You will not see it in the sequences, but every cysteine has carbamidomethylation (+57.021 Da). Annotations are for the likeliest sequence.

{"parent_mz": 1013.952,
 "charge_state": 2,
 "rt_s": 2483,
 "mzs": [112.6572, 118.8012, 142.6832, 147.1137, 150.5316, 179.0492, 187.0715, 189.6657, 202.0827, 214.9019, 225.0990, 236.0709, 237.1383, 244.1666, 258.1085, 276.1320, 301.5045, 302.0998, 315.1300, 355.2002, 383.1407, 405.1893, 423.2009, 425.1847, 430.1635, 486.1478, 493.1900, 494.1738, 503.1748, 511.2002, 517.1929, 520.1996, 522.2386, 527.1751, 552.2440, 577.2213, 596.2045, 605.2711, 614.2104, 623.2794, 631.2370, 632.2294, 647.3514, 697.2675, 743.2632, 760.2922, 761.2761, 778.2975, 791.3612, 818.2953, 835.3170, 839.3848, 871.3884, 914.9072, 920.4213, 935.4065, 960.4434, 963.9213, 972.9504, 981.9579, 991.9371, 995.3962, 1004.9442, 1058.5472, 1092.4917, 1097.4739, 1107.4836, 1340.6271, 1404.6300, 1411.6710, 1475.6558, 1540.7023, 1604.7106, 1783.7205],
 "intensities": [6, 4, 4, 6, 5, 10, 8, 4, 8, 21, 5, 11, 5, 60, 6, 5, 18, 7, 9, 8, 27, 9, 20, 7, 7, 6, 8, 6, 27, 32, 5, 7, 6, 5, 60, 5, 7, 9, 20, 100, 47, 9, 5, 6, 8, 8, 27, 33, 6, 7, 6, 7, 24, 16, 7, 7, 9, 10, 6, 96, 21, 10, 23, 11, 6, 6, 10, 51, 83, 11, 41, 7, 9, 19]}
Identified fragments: 147.1137 is y1 +K; 244.1666 is y2 +P; 935.4065 is y8; 1107.4836 is y10 +TA; 1404.6300 is y13 +PAE; 1475.6558 is y14 +A; 1604.7106 is y15 +E; 871.3884 is y16^2+ +H; 914.9072 is y17^2+ +S; 423.2009 is b4; 552.2440 is b5 +E; 623.2794 is b6 +A; 791.3612 is b8 +PA; 920.4213 is b9 +E; 1092.4917 is b11 +TA; 1783.7205 is b17; 355.2002 is y3-H2O; 1340.6271 is y13-CH4SO; 1411.6710 is y14-CH4SO; 1540.7023 is y15-CH4SO; 839.3848 is y16-CH4SO^2+; 405.1893 is b4-H2O; 605.2711 is b6-H2O; 981.9579 is prec-CH4SO^2+; 1004.9442 is prec-H2O^2+; 225.0990 is SH internal; 258.1085 is EQ internal
Match: TPSHEAPAETAASM[Oxidation]EQEPK
Confidence: 99%
Mods: oxidation on M14
Elemental formula: C83H131N23O34S
Calculated monoisotopic mass: 2025.8949 Da
Share of listed intensity explained: 57%
Neutral mass: 2025.889 Da
Order not shown by the fragments: T1-P2, P7-A8, T10-A11, A12-E17

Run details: Sample conditions: organism: Gallus gallus; fraction: high-pH fraction 7. Peptides were produced with trypsin as the protease. Spectra were recorded on Q Exactive using HCD fragmentation.